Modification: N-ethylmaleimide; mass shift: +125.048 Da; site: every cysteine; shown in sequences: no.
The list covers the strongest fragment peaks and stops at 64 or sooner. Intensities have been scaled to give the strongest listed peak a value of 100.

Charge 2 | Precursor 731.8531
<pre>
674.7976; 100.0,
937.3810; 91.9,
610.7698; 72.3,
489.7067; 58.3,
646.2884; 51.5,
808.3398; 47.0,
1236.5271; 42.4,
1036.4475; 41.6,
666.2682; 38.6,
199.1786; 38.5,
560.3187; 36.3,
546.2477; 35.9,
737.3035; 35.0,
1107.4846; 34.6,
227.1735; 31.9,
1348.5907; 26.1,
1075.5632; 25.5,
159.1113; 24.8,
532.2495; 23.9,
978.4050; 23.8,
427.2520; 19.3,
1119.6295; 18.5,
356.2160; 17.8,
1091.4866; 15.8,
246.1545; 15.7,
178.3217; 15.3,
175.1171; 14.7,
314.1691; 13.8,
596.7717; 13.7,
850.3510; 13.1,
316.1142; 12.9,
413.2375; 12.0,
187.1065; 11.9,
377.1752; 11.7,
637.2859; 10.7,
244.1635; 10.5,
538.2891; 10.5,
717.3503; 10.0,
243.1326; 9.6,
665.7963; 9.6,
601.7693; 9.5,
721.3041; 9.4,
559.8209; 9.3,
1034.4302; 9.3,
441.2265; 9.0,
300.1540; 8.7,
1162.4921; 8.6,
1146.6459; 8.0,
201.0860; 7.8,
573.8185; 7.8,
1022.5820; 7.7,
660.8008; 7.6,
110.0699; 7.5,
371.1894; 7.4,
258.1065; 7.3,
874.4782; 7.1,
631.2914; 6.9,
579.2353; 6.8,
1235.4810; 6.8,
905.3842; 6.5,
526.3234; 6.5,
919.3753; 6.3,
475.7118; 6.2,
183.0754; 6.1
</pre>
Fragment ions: 175.1171 = y1 +R, 377.1752 = y3 +SD, 579.2353 = y5 +SD, 666.2682 = y6 +S, 737.3035 = y7 +A, 808.3398 = y8 +A, 937.3810 = y9 +E, 1036.4475 = y10 +V, 1107.4846 = y11 +A, 1236.5271 = y12 +E, 227.1735 = b2 +IL, 356.2160 = b3 +E, 427.2520 = b4 +A, 526.3234 = b5 +V, 919.3753 = y9-H2O, 199.1786 = a2, 300.1540 = internal EAV, 314.1691 = internal LEA, 371.1894 = internal AVEA, 413.2375 = internal LEAV
Peptide call: ILEAVEAASSDSDR, 0.99
Molecular formula: C59H99N17O26 | Mass error: -2.1 ppm | Matched intensity: 40% | Cleavages seen: 10 of 13 | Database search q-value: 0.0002 | Protein match: BY PROTMAP: gi|472581548|gb|EMS19282.1| C-5 sterol desaturase [Rhodosporidium toruloides NP11] gi|647396999|emb|CDR39766.1| RHTO0S04e08988g1_1 [Rhodosporidium toruloides] (FGENESH: predicted gene_1.362, A0A0K3CBI5) | Organism: Rhodotorula toruloides | Neutral mass: 1461.692 Da | Stretches of unproven order: S10-D11, S12-D13

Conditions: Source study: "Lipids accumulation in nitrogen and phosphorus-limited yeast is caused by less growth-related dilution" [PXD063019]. The study covers Yarrowia lipolytica and Rhodotorula toruloides. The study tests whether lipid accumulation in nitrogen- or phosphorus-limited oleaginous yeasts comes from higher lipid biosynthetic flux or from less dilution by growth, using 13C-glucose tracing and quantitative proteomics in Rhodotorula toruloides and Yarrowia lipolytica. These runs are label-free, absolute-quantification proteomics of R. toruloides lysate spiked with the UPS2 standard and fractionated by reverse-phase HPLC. Sample details: strain: IFO0880; material: cells; method: label-free data-dependent acquisition, Orbitrap Fusion Lumos. Cleavage enzyme: trypsin. The spectra were recorded with HCD fragmentation.